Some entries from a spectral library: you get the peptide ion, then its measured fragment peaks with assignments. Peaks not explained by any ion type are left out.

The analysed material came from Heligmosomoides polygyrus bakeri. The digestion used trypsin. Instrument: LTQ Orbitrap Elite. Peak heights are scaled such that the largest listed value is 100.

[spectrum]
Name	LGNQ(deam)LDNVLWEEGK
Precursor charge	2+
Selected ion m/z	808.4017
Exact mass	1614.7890
mz        rel. int. ion
159.091   10        imm W
216.097   8         internal-NQ(deam)-CO
244.093   23        internal-NQ(deam)
285.155   35        b(3)
301.114   19        internal-GNQ(deam)
315.165   14        y(3)-H2O
333.177   32        y(3)
397.174   20        b(4)-NH3
442.231   8         internal-LDNV
444.207   16        y(4)-H2O
462.220   53        y(4)
499.289   11        a(5)
510.254   7         b(5)-NH3
527.286   7         b(5)
642.311   11        b(6)
648.299   79        y(5)
739.327   10        b(7)-NH3
756.346   5         b(7)
761.383   74        y(6)
799.388   17        prec-H2O^2+
827.422   4         a(8)
838.397   17        b(8)-NH3
855.423   14        b(8)
860.451   25        y(7)
951.476   7         b(9)-NH3
968.502   8         b(9)
974.494   36        y(8)
1072.501  6         y(9)-NH3
1089.520  100       y(9)
1202.605  62        y(10)
1313.634  6         y(11)-H2O
1331.644  19        y(11)
1445.685  5         y(12)
1502.719  14        y(13)
Confidence: confident

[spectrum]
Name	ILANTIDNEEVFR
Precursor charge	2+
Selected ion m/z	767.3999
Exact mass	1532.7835
mz        rel. int. ion
175.119   10        y(1)
186.089   11        internal-AN
188.105   3         internal-NT-CO
199.180   100       a(2)
216.098   8         internal-NT
227.175   94        b(2)
269.126   8         internal-ANT-H2O
287.137   16        internal-ANT
298.210   22        b(3)
322.188   15        y(2)
412.254   7         b(4)
421.256   9         y(3)
485.307   4         a(5)
495.292   11        b(5)-H2O
513.304   10        b(5)
550.301   11        y(4)
552.770   5         y(9)-H2O^2+
561.777   3         y(9)^2+
609.791   12        y(10)-H2O^2+
618.798   3         y(10)^2+
645.309   18        y(11)-H2O^2+
679.342   8         y(5)
702.348   11        y(12)-NH3^2+
710.858   3         y(12)^2+
793.385   25        y(6)
908.412   84        y(7)
1021.496  53        y(8)
1104.531  4         y(9)-H2O
1122.543  37        y(9)
1219.563  10        y(10)-NH3
1236.586  43        y(10)
1290.601  16        y(11)-NH3
1307.623  76        y(11)
1403.683  2         y(12)-NH3
1420.706  6         y(12)
Confidence: confident